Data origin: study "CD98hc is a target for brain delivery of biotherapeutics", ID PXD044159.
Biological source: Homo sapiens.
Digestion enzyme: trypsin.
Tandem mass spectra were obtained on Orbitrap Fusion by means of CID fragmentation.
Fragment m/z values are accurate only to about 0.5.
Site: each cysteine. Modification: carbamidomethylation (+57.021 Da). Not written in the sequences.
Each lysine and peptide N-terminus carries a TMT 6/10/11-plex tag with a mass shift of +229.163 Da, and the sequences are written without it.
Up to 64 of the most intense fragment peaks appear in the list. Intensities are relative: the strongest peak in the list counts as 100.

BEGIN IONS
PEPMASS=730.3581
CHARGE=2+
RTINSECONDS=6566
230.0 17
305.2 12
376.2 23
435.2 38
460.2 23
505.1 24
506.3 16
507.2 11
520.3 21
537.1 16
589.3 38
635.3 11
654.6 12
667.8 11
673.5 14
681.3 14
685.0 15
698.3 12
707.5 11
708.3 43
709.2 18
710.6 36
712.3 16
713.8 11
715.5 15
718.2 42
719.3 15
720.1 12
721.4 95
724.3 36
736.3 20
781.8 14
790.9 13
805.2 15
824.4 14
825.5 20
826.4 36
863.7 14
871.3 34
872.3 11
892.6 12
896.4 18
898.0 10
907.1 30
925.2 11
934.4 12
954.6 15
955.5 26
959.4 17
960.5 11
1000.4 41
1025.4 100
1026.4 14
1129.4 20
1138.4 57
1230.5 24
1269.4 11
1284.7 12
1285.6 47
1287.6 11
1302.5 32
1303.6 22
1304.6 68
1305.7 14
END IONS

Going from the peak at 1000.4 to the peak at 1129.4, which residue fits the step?
A difference of 129.0 is observed; it matches glutamate (E), residue mass 129.0.

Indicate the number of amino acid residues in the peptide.
9 amino acid residues.

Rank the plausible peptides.
TEEFCEIFR
Estimated confidence: 99%

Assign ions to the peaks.
y3 (435.2); y5 (724.3); y6 (871.3); y7 (1000.4); y8 (1129.4); b2 (460.2); b3 (589.3); b4 (736.3); b5 (896.4); b6 (1025.4); b7 (1138.4); b8 (1285.6); b4-H2O (718.2); parent-H2O^2+ (721.4); b4-H2O isotope (719.3); y6 isotope (872.3); b6 isotope (1026.4)

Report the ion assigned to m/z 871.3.
Peak m/z 871.3 -> y6: the last 6 residues (FCEIFR), charge 1+.

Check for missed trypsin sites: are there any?
Zero.

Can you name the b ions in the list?
b2, b3, b4, b5, b6, b7 and b8.